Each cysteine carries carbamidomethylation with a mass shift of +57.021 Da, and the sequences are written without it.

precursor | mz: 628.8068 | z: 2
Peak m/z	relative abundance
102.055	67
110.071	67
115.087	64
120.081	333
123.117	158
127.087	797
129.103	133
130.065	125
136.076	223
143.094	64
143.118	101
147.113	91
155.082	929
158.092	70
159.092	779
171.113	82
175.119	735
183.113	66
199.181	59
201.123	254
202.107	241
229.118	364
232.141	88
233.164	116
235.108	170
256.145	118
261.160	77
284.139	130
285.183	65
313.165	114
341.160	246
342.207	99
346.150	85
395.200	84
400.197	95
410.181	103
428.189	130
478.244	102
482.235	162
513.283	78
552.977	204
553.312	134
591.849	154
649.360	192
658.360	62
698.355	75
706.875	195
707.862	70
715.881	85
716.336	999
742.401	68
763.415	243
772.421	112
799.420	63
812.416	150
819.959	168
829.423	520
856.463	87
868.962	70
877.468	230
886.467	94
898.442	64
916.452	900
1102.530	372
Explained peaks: 175.119 y1, 232.141 y2, 395.200 y3, 482.235 y4, 716.336 y6, 829.423 y7, 916.452 y8, 1102.530 y9, 155.082 b2, 341.160 b3, 428.189 b4, 158.092 y1-NH3, 898.442 y8-H2O, 410.181 b4-H2O, 127.087 a2, 313.165 a3, 400.197 a4, 183.113 internal SL-H2O, 201.123 internal SL, 235.108 internal SF, 256.145 internal PW-CO, 284.139 internal PW, 120.081 F immonium, 136.076 Y immonium, 159.092 W immonium
ID: GPWSLSFSYGR (secure, 99%)
Mods: none | Formula: C59H81N15O16 | Calculated monoisotopic mass: 1255.5986 Da | Precursor mass error: +0.4 ppm | Cleavages seen: 8 of 10 | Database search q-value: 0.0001 | Protein: Fructose-bisphosphate aldolase (FBA1, D7FNZ9) | Observed mass: 1255.599 Da

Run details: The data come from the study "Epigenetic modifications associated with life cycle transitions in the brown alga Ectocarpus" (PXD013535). Sampled organism(s): Ectocarpus siliculosus. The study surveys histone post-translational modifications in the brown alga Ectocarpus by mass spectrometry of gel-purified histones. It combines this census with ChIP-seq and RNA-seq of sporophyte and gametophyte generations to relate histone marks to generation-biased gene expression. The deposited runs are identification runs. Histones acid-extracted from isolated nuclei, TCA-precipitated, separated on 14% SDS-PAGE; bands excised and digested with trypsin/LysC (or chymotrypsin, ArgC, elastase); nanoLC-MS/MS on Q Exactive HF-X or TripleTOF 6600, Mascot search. The sample: strain: Ec32; material: histones from isolated nuclei; extract: acid-extracted histones, SDS-PAGE gel band, protease digest. Digestion protease: trypsin. For these measurements the instrument was Q Exactive HF-X and fragmentation was done by HCD.